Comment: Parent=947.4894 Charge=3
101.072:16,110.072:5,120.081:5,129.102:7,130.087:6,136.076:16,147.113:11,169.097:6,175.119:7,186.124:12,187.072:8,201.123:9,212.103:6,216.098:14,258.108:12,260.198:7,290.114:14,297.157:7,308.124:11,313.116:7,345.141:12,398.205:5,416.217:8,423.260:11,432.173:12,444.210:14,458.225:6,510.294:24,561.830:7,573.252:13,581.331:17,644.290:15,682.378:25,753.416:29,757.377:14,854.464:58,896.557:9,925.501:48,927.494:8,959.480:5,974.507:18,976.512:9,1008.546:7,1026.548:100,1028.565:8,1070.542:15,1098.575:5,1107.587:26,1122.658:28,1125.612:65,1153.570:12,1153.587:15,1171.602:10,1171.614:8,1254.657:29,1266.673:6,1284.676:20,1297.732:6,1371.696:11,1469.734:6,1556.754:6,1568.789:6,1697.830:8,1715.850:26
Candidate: ADSGLEALK(+57.02)QTLSSQEVTATATASYLK (75%) or anything else (25%)
Neutral mass: 2839.446 Da
Assigned peaks: 101.072 [Q immonium], 129.102 [y1-H2O+], 130.087 [y1-NH3+], 136.076 [Y immonium], 147.113 [y1+], 187.072 [b2+], 201.123 [internal LS], 216.098 [internal SQ], 258.108 [internal QE], 260.198 [y2+], 313.116 [b4-H2O+], 345.141 [internal SQE], 416.217 [a5+], 423.260 [y3+], 432.173 [internal SSQE], 444.210 [b5+], 458.225 [internal QEVT], 510.294 [y4+], 573.252 [b6+], 581.331 [y5+], 644.290 [b7+], 682.378 [y6+], 753.416 [y7+], 757.377 [b8+], 854.464 [y8+], 925.501 [y9+], 1008.546 [y10-H2O+], 1026.548 [y10+], 1070.542 [b10+], 1125.612 [y11+], 1153.587 [b11-H2O+], 1171.602 [b11+], 1254.657 [y12+], 1266.673 [b12-H2O+], 1284.676 [b12+], 1568.789 [b15-H2O+], 1697.830 [b16-H2O+], 1715.850 [b16+]

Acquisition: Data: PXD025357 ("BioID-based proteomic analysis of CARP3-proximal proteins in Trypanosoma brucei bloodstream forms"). Sample from Trypanosoma brucei. Sample details: material: cells; time: bloodstream form. The protease used was trypsin. Spectra from Q Exactive. Fragment m/z values are singly charged equivalents where a charge could be assigned, and as recorded otherwise.